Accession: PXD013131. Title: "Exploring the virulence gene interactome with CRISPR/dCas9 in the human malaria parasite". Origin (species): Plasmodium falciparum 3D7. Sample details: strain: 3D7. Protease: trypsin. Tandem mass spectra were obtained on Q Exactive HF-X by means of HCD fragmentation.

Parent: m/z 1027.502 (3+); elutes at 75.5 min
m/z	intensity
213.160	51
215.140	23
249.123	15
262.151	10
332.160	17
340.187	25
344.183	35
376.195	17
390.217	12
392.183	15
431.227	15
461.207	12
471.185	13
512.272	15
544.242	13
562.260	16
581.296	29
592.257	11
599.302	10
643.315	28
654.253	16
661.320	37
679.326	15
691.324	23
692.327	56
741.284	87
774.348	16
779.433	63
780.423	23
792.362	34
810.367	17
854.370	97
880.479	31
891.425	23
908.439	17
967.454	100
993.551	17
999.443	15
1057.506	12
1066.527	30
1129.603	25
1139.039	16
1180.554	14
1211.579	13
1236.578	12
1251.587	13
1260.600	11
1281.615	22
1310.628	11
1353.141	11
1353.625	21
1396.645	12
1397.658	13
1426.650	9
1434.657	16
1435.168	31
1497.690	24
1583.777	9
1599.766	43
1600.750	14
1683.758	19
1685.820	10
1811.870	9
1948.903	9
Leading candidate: VLYDAEISQIHQSVTDTNVILSM(+31.99)DNSR
Confidence in the match: fairly high, 85%
Mods: dioxidation on M23
Theoretical neutral mass: 3079.4768 Da
Matched intensity: 47%
Source protein: Keratin, type II cytoskeletal 2 epidermal (KRT2, P35908)
Residues the ladder does not order: V1-L2, Y3-E6, S8-I10, S13-V14, M23-D24, S26-R27
Marked peaks: {"213.160": "b2", "262.151": "y2", "376.195": "y3", "392.183": "LYD internal", "654.253": "y5", "691.324": "b6", "741.284": "y6", "854.370": "y7", "891.425": "b16-H2O^2+", "967.454": "y8", "1057.506": "b19^2+", "1066.527": "y9", "1139.039": "y20^2+", "1180.554": "y10", "1251.587": "y22-NH3^2+", "1281.615": "y11", "1353.141": "b24^2+", "1396.645": "y12", "1397.658": "y12 M+1", "1434.657": "y25^2+", "1435.168": "y25^2+ M+1", "1497.690": "y13", "1583.777": "b14", "1683.758": "y15", "1811.870": "y16", "1948.903": "y17"}